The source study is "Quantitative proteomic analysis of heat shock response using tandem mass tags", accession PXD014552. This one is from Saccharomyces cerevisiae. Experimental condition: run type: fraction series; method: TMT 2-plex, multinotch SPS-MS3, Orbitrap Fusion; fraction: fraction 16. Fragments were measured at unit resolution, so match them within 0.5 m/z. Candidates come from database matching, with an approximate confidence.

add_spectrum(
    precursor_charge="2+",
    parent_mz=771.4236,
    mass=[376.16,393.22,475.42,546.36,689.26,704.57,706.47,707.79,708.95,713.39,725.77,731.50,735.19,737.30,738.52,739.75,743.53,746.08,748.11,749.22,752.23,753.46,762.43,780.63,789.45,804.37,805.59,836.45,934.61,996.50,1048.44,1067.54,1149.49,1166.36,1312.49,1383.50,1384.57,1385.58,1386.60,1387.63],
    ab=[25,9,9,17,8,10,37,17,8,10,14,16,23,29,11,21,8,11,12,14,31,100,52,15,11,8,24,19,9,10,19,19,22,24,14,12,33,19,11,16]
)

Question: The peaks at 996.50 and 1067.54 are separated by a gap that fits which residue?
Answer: Gap of 71.04 observed, consistent with residue mass 71.04 for alanine (A).

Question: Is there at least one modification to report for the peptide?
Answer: Yes (a TMT 6/10/11-plex tag on the N-terminus, carbamidomethylation on C6 and a TMT 6/10/11-plex tag on K9).

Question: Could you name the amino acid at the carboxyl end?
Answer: That is lysine (K).

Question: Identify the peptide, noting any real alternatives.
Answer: [TMT6plex]-YTNEVC[Carbamidomethyl]AVK[TMT6plex] (confident)

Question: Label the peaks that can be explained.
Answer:
376.16	y(1) +K[TMT6plex]
475.42	y(2) +V
546.36	y(3) +A
706.47	y(4) +C[Carbamidomethyl]
805.59	y(5) +V
934.61	y(6) +E
1048.44	y(7) +N
393.22	b(1) +[TMT6plex]-Y
737.30	b(4) +TNE
836.45	b(5) +V
996.50	b(6) +C[Carbamidomethyl]
1067.54	b(7) +A
1166.36	b(8) +V
689.26	y(4)-NH3
1149.49	y(8) or b(8)-NH3
762.43	prec-H2O^2+

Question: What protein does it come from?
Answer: Serine/threonine protein kinase KIN1 (KIN1, P13185), residues 141 to 149.

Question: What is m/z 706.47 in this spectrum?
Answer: Ion: y(4). m/z: 706.47. Corresponds to the last 4 residues (CAVK), charge 1+.

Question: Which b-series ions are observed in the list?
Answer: b1, b4, b5, b6, b7 and b8.

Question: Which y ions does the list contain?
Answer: y1, y2, y3, y4, y5, y6 and y7.